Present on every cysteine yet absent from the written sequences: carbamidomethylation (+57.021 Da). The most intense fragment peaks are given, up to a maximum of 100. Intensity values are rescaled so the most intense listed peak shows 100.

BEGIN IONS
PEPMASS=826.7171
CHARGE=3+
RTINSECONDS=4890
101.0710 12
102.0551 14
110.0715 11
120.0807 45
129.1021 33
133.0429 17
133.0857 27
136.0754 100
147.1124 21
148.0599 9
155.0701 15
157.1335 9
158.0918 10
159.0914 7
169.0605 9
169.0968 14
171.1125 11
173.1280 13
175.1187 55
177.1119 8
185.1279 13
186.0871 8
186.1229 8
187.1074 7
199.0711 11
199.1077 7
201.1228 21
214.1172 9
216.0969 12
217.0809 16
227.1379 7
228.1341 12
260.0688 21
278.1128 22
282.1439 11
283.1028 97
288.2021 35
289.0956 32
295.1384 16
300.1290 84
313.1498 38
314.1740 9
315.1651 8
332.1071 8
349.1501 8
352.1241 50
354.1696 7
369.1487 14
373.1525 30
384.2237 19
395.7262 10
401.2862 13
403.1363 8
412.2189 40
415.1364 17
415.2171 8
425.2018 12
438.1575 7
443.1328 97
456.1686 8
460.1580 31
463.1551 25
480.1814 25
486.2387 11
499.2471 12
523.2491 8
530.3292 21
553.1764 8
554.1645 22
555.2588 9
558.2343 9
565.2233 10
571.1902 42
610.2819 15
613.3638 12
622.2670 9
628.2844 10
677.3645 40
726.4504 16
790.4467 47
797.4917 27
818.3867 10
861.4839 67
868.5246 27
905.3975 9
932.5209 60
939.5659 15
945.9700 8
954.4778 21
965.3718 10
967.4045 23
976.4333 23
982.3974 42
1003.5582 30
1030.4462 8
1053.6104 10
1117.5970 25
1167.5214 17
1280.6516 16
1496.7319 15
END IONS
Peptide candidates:
1. (-17.03)-QGNCQPTNVSEYNAAALM(+15.99)ELLR (0.99)
Mods: cyclisation to pyroglutamate on the N-terminus and oxidation on M18
Monoisotopic mass: 2477.1315 Da
Precursor error: -0.8 ppm
Matched intensity: 64%
Backbone bonds with an ion: 16 of 21
Protein match: Angiomotin (AMOT, Q4VCS5)
Location: 644-665
Precursor neutral mass: 2477.129 Da
Peak labels:
- immonium Y, 136.0754
- b3, 283.1028
- b4, 443.1328
- y7, 861.4839
- y8, 932.5209
- y1, 175.1187
- y6, 790.4467
- b9, 982.3974
- b5, 571.1902
- PTNV internal, 412.2189
- y5, 677.3645
- PTN internal, 313.1498
- y2, 288.2021
- CQ internal, 289.0956
- GNCQ internal, 460.1580
- y9, 1003.5582
- y8-CH4SO, 868.5246
- y10, 1117.5970
- YN internal, 278.1128
- b5-NH3, 554.1645
- y17++, 954.4778
- y4, 530.3292
- a4, 415.1364
- immonium C(cam), 133.0429
- PTN-H2O internal, 295.1384
- y6-CH4SO, 726.4504
- SE internal, 217.0809
- y11, 1280.6516
- y13, 1496.7319
- y9-CH4SO, 939.5659
- VS-H2O internal, 169.0968
- immonium E, 102.0551
- y3, 401.2862
- AL internal, 185.1279
- immonium Q, 101.0710
- y5-CH4SO, 613.3638
- TN internal, 216.0969
- PTNVS internal, 499.2471
- SE-H2O internal, 199.0711
- PT-CO internal, 171.1125
- y6++, 395.7262
- b9-NH3, 965.3718
- y1-NH3, 158.0918
- NV internal, 214.1172
- AL-CO internal, 157.1335
- b2, 169.0605
- NA internal, 186.0871
- NV-CO internal, 186.1229
- NCQ internal, 403.1363
- TNV internal, 315.1651
- y17-NH3++, 945.9700
- YNA internal, 349.1501
- b5-H2O, 553.1764
- VS internal, 187.1074
- PT internal, 199.1077

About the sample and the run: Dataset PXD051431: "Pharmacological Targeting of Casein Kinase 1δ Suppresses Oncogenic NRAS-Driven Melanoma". Organism: Homo sapiens. Experimental condition: material: cells; treatment: bait: FLAG-S-USP46; extract: tandem affinity purification (anti-FLAG then S-protein). Protease for the digest: trypsin. Which instrument and fragmentation? Q Exactive and HCD.